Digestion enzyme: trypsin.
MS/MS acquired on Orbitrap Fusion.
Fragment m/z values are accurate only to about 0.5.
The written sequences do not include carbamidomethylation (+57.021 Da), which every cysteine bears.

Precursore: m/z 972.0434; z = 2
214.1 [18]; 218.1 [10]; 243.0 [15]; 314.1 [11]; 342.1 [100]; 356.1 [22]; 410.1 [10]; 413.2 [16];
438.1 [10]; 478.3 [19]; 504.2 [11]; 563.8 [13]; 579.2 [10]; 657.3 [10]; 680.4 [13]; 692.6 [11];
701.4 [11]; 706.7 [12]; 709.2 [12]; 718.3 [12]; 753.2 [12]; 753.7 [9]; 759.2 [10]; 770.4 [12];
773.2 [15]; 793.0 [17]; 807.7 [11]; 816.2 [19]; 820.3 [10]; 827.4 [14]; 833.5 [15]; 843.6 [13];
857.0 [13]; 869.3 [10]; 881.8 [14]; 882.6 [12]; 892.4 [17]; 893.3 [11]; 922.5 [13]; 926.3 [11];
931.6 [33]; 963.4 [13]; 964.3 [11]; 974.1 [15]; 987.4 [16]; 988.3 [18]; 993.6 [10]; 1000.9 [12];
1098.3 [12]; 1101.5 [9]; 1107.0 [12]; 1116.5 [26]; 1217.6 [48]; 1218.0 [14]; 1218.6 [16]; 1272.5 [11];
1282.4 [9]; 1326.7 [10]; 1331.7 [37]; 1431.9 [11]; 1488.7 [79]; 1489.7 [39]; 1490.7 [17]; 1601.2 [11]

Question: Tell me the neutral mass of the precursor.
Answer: The calculation (m/z − 1.00728) × 2 returns 1942.072 Da.

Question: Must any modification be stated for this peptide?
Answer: Nope.

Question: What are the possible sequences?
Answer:
1) VNQIGTLTETLEAIELAK [99%]

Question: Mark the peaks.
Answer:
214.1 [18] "b2+"; 218.1 [10] "y2+"; 243.0 [15] "?"; 314.1 [11] "a3+ or y3-NH3+"; 342.1 [100] "b3+"; 356.1 [22] "?"; 410.1 [10] "?"; 413.2 [16] "?";
438.1 [10] "b4-NH3+"; 478.3 [19] "?"; 504.2 [11] "?"; 563.8 [13] "?"; 579.2 [10] "?"; 657.3 [10] "?"; 680.4 [13] "?"; 692.6 [11] "?";
701.4 [11] "?"; 706.7 [12] "?"; 709.2 [12] "b7-NH3+"; 718.3 [12] "?"; 753.2 [12] "?"; 753.7 [9] "?"; 759.2 [10] "?"; 770.4 [12] "?";
773.2 [15] "y7+"; 793.0 [17] "?"; 807.7 [11] "?"; 816.2 [19] "?"; 820.3 [10] "?"; 827.4 [14] "b8+"; 833.5 [15] "?"; 843.6 [13] "?";
857.0 [13] "?"; 869.3 [10] "?"; 881.8 [14] "?"; 882.6 [12] "?"; 892.4 [17] "?"; 893.3 [11] "?"; 922.5 [13] "y17++"; 926.3 [11] "?";
931.6 [33] "?"; 963.4 [13] "?"; 964.3 [11] "?"; 974.1 [15] "?"; 987.4 [16] "y9+"; 988.3 [18] "?"; 993.6 [10] "?"; 1000.9 [12] "?";
1098.3 [12] "?"; 1101.5 [9] "?"; 1107.0 [12] "?"; 1116.5 [26] "y10+"; 1217.6 [48] "y11+"; 1218.0 [14] "?"; 1218.6 [16] "?"; 1272.5 [11] "?";
1282.4 [9] "?"; 1326.7 [10] "?"; 1331.7 [37] "?"; 1431.9 [11] "y13+"; 1488.7 [79] "y14+"; 1489.7 [39] "y14+ 13C"; 1490.7 [17] "?"; 1601.2 [11] "?"

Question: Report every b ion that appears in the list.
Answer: b2, b3 and b8.

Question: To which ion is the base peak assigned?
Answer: m/z 342.1 is due to b3+, that is, the first 3 residues (VNQ), charge 1+.